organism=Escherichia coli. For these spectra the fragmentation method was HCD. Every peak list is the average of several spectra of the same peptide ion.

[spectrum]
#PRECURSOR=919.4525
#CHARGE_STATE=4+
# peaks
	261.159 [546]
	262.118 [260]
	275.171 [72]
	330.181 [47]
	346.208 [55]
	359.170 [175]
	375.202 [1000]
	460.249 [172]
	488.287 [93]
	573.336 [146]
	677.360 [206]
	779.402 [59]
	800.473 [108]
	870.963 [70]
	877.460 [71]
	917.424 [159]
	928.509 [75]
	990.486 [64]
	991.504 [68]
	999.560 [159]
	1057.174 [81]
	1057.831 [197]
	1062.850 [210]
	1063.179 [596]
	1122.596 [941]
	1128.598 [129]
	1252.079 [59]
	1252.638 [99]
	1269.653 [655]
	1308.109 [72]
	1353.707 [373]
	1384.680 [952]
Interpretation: LFNLPFNMN(+0.98)TFHQMWGVKDPQEAQNIINAQK - 45%; else LFNLPFN(+0.98)MNTFHQMWGVKDPQEAQNIINAQK - 45%
Organism: Escherichia coli
Peaks accounted for, taking the likeliest candidate: 375.202 is b3 | 1063.179 is y27 3+ | 261.159 is b2 | 1353.707 is y12 | 262.118 is int FN | 677.360 is y12 2+ | 359.170 is int PFN | 460.249 is y4 | 999.560 is y9 | 573.336 is y5 | 1128.598 is y10 | 800.473 is y7 | 488.287 is b4 | 928.509 is y8 | 275.171 is y2 | 346.208 is y3